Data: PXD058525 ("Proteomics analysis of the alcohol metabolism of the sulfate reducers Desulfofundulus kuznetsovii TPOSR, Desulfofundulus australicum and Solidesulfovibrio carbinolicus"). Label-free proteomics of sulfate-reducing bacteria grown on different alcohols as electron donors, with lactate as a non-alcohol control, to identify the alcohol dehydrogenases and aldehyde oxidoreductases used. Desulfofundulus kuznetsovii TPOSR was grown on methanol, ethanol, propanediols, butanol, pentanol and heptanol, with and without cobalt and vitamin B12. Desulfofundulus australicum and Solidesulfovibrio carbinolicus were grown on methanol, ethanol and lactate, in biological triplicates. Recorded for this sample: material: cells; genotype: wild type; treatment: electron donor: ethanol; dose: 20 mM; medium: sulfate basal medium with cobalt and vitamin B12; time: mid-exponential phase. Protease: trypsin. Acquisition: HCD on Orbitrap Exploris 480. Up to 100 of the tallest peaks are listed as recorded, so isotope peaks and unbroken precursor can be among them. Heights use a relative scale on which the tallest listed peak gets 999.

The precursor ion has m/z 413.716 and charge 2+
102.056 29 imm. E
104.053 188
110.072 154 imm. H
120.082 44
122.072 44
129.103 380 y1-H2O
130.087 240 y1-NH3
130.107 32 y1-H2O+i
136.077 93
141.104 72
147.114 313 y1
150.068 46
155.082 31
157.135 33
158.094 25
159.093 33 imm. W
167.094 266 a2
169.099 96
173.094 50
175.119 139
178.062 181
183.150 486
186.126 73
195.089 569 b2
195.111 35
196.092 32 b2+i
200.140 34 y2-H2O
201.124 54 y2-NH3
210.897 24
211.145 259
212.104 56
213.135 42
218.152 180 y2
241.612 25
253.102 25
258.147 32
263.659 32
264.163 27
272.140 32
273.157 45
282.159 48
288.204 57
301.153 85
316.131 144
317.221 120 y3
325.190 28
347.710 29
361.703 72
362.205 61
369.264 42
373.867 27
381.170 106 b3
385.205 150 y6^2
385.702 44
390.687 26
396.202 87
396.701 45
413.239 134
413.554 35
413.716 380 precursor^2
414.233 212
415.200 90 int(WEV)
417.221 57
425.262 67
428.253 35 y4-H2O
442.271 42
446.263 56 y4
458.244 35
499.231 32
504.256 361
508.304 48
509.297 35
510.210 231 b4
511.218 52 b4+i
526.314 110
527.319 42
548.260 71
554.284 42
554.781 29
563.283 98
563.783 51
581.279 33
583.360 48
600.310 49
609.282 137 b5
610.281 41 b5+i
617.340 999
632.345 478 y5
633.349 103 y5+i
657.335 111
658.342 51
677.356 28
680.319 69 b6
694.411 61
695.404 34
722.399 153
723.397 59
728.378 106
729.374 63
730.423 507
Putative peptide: GHWEVAK (prob. 0.99)
Chemical formula: C38H55N11O10
Calculated monoisotopic mass: 825.4133 Da
Intensity explained: 39%
Bond coverage: 6 of 6
Protein match: Uncharacterized protein (C3Y92_18570, A0A4P6HQY1)
Position in protein: 232-238
Neutral mass: 825.417 Da
Order not shown by the fragments: none